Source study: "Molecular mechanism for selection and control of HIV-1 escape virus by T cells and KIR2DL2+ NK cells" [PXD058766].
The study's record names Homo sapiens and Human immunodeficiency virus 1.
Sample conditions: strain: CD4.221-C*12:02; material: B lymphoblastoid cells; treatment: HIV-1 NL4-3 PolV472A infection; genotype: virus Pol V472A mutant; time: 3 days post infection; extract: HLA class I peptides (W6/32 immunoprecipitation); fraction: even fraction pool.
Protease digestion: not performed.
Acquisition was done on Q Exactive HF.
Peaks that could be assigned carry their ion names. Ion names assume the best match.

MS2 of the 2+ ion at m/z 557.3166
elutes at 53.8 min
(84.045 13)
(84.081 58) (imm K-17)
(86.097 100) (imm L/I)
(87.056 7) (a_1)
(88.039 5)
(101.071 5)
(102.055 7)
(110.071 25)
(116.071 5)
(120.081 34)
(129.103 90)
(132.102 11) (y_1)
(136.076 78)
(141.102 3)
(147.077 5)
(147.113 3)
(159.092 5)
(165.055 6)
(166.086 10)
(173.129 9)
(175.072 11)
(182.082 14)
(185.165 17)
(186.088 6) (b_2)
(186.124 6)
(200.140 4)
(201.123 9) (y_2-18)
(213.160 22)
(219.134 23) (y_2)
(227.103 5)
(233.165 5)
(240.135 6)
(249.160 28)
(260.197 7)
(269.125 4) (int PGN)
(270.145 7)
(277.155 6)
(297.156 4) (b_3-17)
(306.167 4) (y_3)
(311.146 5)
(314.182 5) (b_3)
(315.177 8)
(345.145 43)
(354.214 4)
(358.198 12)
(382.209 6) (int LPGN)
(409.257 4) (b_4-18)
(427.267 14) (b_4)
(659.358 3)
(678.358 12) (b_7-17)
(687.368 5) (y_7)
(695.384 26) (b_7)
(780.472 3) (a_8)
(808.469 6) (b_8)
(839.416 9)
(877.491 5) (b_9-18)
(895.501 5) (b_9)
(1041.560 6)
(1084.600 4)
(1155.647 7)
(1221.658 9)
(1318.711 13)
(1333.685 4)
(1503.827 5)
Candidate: NAKLPGNISSL
How sure: confident
Competing matches: none close
Molecular formula: C48H84N14O16
Monoisotopic mass: 1112.6190 Da
Precursor error: -0.3 ppm
Intensity explained: 36%
Bond coverage: 7 of 10
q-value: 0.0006
From protein: Poly(ADP-ribose) glycohydrolase (PARG, Q86W56)
Location: 383-393
Organism: Homo sapiens
Measured neutral mass: 1112.619 Da
Residues whose order the peaks leave open: N1-A2, P5-N7